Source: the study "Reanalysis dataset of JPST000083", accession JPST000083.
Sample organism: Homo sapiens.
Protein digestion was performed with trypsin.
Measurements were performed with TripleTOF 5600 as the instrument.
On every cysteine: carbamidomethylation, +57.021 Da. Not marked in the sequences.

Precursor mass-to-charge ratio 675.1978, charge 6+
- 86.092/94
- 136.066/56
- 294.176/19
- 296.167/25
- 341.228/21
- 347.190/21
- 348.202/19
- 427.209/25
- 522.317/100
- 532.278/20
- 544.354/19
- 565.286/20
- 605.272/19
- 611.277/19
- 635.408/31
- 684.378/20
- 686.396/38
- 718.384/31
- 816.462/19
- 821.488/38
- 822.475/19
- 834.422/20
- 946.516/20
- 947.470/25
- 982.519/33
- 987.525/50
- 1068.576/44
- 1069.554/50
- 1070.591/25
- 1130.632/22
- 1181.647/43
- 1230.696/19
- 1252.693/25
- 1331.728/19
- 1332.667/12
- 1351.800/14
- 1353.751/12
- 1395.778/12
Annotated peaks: [(522.317, "y(4)"), (635.408, "y(5)"), (821.488, "y(6)"), (987.525, "b(11)"), (1181.647, "y(9)"), (1252.693, "y(10)")]
Peptide call: IVLGGFSQGGALSLYTALTCPHPLAGIVALSCWLPLHR
How sure: weak